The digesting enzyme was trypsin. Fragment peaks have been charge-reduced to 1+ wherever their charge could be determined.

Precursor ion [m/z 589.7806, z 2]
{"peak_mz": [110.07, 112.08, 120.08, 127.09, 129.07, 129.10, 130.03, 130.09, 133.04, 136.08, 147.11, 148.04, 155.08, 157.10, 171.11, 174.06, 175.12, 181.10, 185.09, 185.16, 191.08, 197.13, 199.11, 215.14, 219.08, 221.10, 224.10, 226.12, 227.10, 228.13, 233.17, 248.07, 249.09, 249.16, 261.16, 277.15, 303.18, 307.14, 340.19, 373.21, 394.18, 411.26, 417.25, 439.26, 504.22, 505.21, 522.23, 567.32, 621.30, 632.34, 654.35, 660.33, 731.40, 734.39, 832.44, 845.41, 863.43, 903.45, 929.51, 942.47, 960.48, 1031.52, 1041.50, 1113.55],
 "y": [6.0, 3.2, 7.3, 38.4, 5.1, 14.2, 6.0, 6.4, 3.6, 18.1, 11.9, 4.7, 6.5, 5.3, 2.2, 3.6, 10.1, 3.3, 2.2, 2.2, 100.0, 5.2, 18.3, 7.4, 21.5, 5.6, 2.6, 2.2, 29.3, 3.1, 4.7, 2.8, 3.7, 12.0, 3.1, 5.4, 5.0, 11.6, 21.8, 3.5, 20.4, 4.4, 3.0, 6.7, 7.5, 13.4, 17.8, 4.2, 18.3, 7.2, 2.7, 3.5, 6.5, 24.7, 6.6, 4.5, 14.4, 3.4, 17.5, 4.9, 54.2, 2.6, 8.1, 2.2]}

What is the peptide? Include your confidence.
M(ox)APELVQSC(cam)K
Confidence: 99%
Other contenders: none found

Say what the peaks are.
* 147.11 = y1 +K
* 307.14 = y2 +C(cam)
* 394.18 = y3 +S
* 522.23 = y4 +Q
* 621.30 = y5 +V
* 734.39 = y6 +L
* 863.43 = y7 +E
* 960.48 = y8 +P
* 1031.52 = y9 +A
* 219.08 = b2 +M(ox)A
* 129.10 = y1-H2O
* 130.09 = y1-NH3
* 504.22 = y4-H2O
* 505.21 = y4-NH3
* 845.41 = y7-H2O
* 942.47 = y8-H2O
* 155.08 = b2-CH4SO
* 191.08 = a2
* 199.11 = int(PE-CO)
* 227.10 = int(PE)
* 228.13 = int(VQ)
* 248.07 = int(SC(cam))
* 340.19 = int(PEL)
* 439.26 = int(PELV)
* 567.32 = int(PELVQ)
* 654.35 = int(PELVQS)
* 133.04 = C(cam) immonium

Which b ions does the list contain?
b2.

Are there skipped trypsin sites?
It has none.

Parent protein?
Aprataxin (LOC118272679, A0A9R0D981, Spodoptera frugiperda), residues 156 to 165.